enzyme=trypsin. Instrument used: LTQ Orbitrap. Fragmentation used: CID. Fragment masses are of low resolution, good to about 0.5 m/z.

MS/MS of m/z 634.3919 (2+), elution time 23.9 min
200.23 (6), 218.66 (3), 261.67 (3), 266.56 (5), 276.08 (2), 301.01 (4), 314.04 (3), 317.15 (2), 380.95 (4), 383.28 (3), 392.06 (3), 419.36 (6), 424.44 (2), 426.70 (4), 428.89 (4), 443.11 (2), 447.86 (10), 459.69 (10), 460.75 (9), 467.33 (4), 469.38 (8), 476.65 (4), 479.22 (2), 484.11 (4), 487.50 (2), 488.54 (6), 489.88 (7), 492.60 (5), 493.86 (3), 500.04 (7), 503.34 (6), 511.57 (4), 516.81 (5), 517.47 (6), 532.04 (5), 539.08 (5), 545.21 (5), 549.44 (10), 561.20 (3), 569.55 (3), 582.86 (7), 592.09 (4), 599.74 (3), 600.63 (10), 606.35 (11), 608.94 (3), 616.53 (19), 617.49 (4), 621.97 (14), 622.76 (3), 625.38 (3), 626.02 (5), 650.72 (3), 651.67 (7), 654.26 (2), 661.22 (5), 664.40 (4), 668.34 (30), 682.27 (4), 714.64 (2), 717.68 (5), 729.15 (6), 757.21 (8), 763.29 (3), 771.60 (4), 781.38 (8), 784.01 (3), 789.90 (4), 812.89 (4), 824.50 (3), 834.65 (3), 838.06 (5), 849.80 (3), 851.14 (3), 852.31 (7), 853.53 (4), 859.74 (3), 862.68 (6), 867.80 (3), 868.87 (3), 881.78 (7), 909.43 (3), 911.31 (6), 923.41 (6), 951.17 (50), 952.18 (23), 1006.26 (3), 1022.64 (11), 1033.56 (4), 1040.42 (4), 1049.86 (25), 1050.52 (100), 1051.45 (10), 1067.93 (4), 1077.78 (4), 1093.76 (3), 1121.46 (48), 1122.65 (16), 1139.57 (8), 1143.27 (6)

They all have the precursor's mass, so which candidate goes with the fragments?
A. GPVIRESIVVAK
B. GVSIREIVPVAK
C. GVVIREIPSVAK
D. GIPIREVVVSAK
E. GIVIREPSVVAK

E; GIVIREPSVVAK.

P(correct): 99%
Labelled peaks: 1050.52 b10, 951.17 b9, 1121.46 b11, 668.34 b6, 952.18 b9 isotope, 1122.65 b11 isotope, 1022.64 a10, 606.35 y11++, 549.44 y10++, 1051.45 b10 isotope, 852.31 b8, 503.34 y5, 1033.56 b10-NH3, 317.15 y3